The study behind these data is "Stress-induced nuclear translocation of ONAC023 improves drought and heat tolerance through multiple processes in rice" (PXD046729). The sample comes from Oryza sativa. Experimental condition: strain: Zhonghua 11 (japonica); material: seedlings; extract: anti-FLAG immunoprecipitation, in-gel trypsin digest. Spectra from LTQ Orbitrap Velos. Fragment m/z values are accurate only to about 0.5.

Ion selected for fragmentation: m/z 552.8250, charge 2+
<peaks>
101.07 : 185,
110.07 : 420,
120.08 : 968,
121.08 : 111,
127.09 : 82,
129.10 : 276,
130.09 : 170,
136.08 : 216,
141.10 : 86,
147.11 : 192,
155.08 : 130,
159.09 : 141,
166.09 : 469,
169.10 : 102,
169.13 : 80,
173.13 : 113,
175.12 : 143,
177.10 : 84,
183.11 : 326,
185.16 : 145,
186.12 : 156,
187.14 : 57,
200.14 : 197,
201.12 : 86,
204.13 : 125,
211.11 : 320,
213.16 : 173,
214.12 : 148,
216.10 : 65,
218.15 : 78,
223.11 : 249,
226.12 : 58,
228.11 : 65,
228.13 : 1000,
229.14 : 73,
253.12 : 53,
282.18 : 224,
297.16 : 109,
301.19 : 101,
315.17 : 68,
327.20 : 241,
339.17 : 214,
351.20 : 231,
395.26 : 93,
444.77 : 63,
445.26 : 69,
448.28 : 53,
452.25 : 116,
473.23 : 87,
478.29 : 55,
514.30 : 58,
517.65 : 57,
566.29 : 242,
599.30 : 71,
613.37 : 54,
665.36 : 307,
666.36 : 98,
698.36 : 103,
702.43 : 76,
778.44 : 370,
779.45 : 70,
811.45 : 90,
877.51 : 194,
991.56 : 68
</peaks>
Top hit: RAVLLS[Phospho]PLR
Certainty: 90%
Mods: phosphorylation on S6 | Elemental formula: C46H86N15O14P | Mass error: +12.5 ppm | Precursor neutral mass: 1103.635 Da
Labelled peaks:
ion	m/z
a1	129.10
y1	175.12
a2	200.14
b2-NH3	211.11
b2	228.13
b3	327.20
y5	665.36
y5 iso1	666.36
b6-H2O	702.43
y6	778.44
y7	877.51